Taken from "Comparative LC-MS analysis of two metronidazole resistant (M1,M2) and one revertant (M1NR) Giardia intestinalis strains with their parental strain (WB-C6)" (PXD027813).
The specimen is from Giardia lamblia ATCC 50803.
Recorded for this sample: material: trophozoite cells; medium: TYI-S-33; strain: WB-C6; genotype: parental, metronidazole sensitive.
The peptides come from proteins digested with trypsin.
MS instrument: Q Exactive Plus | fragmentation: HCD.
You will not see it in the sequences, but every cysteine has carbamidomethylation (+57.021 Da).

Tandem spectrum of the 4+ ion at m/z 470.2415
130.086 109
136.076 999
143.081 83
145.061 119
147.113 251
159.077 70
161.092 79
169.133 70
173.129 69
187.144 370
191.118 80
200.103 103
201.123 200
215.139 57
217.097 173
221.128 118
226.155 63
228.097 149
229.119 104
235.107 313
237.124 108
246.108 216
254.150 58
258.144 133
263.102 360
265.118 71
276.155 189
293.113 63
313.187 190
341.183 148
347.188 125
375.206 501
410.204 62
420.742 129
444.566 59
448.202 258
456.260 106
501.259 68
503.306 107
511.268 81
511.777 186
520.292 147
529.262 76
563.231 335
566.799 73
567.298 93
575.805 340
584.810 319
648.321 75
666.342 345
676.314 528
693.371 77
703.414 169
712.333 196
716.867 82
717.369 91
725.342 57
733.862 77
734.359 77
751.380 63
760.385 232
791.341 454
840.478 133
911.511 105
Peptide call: SGTISTYEQAHSIKPMK [0.99]
PTMs: none
Chemical formula: C81H132N22O27S
Monoisotopic mass: 1876.9353 Da
Cleavages seen: 13 of 16
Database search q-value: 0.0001
Taxon: Giardia intestinalis
Measured neutral mass: 1876.937 Da
Assignments:
147.113 y1
375.206 y3
503.306 y4
703.414 y6
840.478 y7
420.742 y7++
911.511 y8
456.260 y8++
520.292 y9++
584.810 y10++
666.342 y11++
444.566 y11+++
716.867 y12++
760.385 y13++
145.061 b2
246.108 b3
130.086 y1-NH3
511.777 y9-NH3++
575.805 y10-H2O++
751.380 y13-H2O++
228.097 b3-H2O
341.183 b4-H2O
529.262 b6-H2O
159.077 internal GT
173.129 internal IS-CO
187.144 internal TI-CO
200.103 internal QA
201.123 internal IS
215.139 internal TI
226.155 internal KP
237.124 internal TY-CO
265.118 internal TY
293.113 internal YE
136.076 imm. Y
717.369 y12++ isotope
Likely also present: FDIDGDEK (2+, m/z 469.71): b2 263.102, y2 276.155, y4 448.202, y5 563.231, y6 676.314, y7 791.341